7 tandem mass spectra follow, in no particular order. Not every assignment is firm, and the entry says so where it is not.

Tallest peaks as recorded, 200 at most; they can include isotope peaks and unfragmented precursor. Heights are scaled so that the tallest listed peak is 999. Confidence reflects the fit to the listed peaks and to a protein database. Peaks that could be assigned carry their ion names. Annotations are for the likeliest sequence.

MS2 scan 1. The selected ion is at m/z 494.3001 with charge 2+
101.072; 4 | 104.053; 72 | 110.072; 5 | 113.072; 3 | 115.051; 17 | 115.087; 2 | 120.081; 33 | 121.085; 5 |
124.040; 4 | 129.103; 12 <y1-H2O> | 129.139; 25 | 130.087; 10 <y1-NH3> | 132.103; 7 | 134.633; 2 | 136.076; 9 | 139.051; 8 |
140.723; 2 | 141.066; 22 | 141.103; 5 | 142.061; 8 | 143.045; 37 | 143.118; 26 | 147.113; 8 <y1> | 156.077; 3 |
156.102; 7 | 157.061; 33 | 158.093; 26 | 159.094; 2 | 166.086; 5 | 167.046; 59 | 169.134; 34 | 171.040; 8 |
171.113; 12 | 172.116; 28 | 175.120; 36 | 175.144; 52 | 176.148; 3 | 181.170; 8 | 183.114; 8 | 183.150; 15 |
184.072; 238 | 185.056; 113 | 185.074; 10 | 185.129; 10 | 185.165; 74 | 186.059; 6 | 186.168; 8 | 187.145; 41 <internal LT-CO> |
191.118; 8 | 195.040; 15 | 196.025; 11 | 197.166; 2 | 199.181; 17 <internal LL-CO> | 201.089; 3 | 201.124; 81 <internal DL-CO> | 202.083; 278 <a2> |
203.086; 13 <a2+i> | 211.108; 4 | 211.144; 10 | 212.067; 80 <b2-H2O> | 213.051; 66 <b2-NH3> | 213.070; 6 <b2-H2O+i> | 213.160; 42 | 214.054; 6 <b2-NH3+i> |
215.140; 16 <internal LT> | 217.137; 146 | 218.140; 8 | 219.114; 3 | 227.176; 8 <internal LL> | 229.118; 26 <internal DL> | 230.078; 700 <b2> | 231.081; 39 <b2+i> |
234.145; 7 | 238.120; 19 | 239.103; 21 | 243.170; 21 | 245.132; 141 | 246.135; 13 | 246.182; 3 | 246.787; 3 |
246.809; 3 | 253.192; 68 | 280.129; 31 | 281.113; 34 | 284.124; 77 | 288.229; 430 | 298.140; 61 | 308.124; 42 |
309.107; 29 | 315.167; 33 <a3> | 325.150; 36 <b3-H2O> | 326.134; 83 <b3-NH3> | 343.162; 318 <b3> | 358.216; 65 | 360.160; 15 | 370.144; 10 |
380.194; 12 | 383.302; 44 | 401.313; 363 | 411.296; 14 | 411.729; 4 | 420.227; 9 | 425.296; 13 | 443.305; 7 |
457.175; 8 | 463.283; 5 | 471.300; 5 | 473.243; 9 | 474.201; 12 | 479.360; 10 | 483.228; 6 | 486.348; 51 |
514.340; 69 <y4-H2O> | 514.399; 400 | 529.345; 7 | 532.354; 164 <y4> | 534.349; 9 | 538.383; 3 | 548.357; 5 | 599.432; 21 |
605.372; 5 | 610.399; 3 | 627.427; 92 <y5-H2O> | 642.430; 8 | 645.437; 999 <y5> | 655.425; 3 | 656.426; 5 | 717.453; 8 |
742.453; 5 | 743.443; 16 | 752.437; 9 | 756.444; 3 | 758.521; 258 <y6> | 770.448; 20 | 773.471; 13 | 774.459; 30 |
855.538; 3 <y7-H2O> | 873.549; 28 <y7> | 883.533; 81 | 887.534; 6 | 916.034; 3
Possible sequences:
* NDLLTKRK: 40%

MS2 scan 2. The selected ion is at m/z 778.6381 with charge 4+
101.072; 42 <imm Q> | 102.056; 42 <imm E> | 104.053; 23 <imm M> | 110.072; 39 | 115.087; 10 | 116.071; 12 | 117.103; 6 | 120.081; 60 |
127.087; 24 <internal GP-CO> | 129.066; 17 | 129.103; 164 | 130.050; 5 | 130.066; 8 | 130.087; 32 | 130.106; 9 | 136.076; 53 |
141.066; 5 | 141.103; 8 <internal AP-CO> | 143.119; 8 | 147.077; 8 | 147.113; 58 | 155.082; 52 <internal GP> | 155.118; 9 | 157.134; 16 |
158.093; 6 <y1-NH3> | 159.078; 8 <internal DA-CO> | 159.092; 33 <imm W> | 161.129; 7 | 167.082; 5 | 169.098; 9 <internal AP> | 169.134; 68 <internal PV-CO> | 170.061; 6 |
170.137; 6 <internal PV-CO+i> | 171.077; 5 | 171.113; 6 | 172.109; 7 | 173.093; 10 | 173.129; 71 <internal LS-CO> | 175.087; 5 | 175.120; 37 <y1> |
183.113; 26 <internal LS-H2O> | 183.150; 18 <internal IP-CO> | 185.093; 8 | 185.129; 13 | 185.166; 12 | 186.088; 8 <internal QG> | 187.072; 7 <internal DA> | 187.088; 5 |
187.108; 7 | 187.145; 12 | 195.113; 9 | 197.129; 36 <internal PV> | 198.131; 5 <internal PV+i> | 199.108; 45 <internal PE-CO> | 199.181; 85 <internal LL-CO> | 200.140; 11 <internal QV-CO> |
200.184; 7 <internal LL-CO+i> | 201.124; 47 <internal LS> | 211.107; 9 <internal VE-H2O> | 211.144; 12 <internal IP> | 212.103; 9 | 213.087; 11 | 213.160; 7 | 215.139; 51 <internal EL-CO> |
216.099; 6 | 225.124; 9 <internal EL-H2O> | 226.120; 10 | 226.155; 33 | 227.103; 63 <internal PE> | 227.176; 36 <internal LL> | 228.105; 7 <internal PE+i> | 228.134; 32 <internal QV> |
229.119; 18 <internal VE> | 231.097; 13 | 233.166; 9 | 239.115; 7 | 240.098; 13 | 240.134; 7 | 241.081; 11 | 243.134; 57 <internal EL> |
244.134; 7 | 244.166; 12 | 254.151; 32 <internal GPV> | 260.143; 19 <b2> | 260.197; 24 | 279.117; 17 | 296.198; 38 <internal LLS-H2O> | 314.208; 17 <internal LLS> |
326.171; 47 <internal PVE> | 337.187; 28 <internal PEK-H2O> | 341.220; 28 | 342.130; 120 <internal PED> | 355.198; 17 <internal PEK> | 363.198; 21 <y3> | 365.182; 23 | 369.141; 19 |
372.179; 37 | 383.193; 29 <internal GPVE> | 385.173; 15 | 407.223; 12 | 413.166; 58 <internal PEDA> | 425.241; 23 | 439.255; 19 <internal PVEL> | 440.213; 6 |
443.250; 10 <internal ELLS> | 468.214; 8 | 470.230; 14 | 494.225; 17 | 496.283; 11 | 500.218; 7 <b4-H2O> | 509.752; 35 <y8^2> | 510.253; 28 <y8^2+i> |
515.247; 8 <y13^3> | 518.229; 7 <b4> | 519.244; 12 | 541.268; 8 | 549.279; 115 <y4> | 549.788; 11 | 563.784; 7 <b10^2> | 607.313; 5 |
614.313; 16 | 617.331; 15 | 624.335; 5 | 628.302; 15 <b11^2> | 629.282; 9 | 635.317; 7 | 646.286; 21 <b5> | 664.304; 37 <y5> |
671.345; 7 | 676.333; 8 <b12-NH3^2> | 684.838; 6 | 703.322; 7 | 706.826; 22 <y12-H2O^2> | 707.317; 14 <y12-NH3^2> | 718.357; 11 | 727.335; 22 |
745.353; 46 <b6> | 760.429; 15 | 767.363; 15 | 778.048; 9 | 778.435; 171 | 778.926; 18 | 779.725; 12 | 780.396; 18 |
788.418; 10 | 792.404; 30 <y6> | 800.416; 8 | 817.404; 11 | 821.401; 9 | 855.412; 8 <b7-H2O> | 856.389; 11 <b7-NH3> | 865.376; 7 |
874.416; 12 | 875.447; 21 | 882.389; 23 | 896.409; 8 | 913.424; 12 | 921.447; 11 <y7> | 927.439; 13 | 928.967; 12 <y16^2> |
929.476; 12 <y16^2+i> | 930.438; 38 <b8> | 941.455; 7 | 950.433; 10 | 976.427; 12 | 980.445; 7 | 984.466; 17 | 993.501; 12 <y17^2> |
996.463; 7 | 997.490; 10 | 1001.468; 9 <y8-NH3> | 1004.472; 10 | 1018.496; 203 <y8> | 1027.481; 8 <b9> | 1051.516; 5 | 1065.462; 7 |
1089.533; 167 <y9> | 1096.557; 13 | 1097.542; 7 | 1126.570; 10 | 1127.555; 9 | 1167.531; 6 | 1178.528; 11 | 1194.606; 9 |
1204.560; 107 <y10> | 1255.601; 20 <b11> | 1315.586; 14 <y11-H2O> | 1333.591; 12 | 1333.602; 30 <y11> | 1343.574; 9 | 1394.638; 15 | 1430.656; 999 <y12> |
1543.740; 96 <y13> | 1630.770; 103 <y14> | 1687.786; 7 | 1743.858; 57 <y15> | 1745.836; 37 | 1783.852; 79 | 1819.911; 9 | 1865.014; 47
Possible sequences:
* MKEEQVQGPVELLSIPEDAPEKDWTSR: 99%

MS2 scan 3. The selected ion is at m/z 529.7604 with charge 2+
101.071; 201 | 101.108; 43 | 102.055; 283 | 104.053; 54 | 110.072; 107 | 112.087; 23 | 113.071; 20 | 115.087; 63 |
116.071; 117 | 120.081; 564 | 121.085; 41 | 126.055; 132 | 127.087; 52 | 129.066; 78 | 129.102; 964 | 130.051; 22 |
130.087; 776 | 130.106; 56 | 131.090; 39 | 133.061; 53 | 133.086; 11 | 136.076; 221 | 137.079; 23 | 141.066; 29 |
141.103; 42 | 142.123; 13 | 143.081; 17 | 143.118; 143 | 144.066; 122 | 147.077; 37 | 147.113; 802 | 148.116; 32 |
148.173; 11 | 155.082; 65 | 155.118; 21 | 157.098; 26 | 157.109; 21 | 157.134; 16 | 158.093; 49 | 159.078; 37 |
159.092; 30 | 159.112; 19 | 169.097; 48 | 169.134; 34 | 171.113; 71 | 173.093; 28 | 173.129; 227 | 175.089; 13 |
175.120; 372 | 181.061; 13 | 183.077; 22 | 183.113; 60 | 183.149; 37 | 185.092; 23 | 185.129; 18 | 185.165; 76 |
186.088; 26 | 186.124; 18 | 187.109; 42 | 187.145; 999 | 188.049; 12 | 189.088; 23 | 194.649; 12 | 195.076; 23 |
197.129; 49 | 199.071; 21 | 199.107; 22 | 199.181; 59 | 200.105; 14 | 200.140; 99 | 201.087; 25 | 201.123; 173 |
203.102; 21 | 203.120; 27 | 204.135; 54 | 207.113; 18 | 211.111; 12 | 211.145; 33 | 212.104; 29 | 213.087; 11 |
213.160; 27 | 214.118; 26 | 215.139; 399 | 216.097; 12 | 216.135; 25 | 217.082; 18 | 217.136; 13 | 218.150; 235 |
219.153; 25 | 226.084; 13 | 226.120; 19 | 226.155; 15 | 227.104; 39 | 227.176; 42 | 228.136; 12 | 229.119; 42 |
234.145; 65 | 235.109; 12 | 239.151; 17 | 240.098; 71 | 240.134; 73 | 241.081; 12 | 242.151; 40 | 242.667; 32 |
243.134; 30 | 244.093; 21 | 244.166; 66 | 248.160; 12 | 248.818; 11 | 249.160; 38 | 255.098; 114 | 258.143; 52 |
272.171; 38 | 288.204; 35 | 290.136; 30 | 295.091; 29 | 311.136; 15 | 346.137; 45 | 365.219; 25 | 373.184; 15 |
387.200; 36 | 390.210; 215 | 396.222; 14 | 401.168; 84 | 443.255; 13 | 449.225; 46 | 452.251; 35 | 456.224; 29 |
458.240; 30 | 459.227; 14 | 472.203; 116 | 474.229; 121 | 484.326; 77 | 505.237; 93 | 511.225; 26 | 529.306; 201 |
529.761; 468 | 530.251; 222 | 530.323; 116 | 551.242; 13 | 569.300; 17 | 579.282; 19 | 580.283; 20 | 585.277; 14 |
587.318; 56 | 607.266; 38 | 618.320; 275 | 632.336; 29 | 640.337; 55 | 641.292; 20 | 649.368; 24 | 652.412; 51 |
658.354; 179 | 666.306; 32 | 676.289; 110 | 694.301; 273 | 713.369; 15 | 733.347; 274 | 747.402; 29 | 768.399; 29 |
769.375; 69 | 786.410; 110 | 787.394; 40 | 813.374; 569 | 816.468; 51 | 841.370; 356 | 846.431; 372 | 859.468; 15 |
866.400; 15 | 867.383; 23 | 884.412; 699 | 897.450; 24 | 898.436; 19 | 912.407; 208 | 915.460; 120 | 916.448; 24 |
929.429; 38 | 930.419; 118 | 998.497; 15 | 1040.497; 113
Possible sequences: unknown

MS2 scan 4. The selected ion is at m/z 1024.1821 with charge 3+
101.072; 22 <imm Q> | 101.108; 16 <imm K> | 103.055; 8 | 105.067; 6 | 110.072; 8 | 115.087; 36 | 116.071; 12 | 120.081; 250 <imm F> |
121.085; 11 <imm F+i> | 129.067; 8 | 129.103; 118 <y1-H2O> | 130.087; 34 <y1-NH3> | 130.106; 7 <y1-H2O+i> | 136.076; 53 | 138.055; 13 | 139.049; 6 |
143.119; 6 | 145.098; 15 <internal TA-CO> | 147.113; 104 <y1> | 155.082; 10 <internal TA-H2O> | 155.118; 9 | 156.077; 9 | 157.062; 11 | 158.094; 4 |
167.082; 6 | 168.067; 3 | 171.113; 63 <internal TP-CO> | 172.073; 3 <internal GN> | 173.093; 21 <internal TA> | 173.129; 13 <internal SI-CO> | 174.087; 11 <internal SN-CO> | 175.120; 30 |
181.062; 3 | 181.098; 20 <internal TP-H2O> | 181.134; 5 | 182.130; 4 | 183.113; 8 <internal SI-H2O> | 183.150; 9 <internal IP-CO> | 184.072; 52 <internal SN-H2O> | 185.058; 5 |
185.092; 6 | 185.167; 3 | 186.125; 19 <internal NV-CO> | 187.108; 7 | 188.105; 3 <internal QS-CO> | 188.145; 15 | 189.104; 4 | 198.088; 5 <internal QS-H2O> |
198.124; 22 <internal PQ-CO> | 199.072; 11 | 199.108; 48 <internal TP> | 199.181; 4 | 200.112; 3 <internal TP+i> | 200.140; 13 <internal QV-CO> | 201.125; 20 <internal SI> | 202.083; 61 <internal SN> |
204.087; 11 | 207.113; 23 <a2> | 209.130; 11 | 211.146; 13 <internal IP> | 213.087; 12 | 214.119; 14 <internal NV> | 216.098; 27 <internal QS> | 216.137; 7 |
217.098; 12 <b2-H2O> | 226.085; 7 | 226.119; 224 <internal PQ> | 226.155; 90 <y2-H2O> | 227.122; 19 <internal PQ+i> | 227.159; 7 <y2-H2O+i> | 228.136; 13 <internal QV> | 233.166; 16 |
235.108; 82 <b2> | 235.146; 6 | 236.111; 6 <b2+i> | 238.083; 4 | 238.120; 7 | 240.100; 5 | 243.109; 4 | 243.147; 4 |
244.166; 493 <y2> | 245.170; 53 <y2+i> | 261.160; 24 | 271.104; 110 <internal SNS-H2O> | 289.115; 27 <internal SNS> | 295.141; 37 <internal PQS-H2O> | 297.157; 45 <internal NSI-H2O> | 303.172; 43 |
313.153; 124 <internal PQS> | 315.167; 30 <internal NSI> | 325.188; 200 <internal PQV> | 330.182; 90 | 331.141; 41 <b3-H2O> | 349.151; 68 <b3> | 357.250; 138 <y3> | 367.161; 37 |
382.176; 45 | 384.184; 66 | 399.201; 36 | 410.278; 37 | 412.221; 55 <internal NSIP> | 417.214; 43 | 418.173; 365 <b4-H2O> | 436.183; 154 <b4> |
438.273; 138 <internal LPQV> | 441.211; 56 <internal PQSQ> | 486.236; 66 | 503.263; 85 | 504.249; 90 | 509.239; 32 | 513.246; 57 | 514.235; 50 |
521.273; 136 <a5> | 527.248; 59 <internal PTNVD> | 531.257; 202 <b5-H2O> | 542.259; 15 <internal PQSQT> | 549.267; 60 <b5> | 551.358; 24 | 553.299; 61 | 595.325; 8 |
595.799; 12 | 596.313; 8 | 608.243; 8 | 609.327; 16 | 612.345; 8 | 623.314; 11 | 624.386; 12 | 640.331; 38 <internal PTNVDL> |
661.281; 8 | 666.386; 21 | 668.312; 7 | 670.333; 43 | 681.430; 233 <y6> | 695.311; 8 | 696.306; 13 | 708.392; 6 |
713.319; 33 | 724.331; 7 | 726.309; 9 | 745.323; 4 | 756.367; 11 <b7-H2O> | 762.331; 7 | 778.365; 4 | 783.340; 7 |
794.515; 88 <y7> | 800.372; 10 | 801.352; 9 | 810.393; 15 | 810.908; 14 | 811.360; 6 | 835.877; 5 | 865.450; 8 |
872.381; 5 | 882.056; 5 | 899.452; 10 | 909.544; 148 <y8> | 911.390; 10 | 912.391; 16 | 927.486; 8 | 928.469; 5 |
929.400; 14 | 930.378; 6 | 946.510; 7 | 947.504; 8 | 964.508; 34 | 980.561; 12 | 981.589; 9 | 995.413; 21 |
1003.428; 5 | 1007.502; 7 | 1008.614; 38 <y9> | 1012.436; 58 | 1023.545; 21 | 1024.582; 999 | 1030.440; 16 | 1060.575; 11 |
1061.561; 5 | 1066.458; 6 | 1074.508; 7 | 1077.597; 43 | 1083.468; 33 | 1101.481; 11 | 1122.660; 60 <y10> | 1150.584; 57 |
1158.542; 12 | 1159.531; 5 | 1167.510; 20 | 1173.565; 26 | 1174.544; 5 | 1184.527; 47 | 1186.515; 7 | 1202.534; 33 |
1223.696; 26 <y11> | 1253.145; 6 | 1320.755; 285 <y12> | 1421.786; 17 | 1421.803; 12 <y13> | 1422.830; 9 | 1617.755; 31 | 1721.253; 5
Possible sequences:
* FSNSIPQSQTGNSETATPTNVDLPQVIPK: 99%

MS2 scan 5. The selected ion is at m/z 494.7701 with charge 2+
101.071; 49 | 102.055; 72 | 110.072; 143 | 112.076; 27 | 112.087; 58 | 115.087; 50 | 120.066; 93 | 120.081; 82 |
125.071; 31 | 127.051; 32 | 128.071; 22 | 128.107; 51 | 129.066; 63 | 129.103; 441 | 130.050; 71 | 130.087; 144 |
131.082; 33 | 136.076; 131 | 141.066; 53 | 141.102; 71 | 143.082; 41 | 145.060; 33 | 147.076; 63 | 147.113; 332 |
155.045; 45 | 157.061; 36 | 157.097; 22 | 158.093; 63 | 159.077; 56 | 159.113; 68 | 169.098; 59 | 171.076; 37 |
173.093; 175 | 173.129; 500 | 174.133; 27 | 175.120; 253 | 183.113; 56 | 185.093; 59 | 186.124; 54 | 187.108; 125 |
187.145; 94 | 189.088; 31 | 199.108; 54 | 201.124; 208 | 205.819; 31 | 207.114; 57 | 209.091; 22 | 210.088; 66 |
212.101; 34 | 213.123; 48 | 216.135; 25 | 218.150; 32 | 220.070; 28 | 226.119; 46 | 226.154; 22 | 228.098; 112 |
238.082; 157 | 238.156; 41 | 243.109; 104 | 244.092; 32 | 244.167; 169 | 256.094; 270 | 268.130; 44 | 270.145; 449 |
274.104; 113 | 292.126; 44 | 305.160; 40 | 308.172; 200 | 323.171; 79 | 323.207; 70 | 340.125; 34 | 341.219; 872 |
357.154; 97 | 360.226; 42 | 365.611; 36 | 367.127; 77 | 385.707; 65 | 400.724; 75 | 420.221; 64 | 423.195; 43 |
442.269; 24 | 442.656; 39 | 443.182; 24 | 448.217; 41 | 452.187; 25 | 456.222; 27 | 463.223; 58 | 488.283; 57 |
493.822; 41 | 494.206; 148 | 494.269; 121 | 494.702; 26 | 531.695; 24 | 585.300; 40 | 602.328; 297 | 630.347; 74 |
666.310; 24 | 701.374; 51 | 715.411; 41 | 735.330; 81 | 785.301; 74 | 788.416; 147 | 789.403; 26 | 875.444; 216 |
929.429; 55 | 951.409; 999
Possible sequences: unassigned

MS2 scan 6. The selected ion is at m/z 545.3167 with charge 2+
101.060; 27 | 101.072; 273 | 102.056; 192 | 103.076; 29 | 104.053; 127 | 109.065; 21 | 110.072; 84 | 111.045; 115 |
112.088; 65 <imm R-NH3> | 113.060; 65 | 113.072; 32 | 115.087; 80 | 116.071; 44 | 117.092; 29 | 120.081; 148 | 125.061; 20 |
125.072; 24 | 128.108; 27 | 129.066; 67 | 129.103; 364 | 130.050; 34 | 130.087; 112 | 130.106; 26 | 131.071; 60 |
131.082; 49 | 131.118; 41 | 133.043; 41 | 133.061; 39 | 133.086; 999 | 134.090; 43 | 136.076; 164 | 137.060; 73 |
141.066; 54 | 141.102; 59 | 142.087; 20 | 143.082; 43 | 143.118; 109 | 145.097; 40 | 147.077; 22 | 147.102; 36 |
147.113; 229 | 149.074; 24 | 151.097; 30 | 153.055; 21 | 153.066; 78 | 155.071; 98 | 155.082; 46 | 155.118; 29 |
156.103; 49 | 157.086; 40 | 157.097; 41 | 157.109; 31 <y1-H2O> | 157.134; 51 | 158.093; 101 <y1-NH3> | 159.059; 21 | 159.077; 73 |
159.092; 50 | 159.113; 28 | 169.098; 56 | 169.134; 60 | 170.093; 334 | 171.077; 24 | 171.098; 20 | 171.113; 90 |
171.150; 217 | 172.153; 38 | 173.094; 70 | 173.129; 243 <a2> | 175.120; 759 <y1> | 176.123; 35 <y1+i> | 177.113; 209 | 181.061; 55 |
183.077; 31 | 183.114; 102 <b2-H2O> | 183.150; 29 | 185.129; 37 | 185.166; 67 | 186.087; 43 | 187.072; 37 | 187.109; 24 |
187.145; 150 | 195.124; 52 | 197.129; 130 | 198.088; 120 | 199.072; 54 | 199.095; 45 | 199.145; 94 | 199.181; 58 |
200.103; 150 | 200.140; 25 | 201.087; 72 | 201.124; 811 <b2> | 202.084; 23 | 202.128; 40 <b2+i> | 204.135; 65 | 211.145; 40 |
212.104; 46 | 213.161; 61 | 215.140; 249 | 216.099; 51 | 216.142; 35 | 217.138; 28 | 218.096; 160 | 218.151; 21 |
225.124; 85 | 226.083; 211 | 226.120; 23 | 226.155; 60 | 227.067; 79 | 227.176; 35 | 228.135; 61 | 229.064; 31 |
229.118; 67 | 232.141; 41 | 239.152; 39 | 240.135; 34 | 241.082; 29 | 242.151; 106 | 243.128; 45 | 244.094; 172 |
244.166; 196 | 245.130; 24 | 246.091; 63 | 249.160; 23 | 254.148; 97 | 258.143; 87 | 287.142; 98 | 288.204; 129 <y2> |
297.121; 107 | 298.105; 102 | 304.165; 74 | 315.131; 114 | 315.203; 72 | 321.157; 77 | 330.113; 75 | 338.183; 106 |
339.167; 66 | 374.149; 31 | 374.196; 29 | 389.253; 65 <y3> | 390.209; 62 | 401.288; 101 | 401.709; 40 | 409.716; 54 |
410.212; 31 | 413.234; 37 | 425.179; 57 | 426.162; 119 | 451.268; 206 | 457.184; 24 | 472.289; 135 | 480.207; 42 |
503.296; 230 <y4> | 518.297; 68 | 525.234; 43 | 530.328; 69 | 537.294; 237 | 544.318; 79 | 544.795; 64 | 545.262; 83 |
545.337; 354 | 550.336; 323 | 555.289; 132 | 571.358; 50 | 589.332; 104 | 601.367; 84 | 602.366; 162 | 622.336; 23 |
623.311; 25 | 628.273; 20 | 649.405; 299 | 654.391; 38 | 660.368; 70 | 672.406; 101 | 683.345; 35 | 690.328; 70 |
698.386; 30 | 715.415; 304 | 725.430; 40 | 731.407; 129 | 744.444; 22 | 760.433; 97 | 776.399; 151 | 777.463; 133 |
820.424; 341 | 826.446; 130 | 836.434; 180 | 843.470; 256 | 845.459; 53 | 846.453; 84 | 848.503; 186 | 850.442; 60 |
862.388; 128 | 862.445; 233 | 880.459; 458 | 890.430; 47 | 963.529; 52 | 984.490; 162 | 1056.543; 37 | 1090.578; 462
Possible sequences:
* LSVISSNTLR: 70%

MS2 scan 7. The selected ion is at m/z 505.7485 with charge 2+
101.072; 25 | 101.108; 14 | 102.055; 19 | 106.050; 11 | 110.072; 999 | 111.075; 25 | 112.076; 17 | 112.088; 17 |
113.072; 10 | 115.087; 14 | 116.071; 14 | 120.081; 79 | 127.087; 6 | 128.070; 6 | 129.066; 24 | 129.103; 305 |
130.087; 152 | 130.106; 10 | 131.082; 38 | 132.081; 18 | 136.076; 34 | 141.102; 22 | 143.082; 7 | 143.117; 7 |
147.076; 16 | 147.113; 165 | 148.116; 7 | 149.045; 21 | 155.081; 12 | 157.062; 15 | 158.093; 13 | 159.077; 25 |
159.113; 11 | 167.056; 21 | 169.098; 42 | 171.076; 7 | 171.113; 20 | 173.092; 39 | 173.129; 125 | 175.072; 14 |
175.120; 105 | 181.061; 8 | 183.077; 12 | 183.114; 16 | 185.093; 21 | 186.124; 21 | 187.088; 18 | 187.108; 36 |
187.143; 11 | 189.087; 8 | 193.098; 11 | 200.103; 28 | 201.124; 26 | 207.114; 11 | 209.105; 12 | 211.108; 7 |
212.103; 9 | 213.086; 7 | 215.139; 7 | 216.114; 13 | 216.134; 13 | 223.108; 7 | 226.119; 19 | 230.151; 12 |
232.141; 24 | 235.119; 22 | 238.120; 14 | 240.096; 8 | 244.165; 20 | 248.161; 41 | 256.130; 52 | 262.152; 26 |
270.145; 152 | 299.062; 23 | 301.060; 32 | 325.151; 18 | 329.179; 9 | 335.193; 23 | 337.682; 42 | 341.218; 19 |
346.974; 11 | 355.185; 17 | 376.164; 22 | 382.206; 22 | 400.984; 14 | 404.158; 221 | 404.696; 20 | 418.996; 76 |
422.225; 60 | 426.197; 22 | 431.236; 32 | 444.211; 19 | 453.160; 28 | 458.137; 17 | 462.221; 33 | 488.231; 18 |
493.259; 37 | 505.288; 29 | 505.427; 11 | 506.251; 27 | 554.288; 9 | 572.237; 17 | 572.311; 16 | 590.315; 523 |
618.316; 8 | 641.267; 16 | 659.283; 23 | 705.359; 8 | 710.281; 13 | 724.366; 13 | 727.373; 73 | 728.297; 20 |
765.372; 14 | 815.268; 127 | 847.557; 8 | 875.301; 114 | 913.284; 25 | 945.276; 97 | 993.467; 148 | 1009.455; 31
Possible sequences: not identified

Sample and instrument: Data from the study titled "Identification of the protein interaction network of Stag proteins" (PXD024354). The sample was sourced from Homo sapiens. The study maps chromatin-bound STAG1 (SA1) interaction partners in HCT116 cells with and without acute auxin-induced RAD21 (cohesin) degradation. SA1 immunoprecipitations from untreated, auxin-treated, control siRNA and SA1 siRNA cells, plus IgG mock pulldowns, were compared by label-free quantification in three biological replicates. Protease used: trypsin. The data come from Q Exactive. Where isotope peaks gave a fragment's charge, it was converted to its singly charged m/z.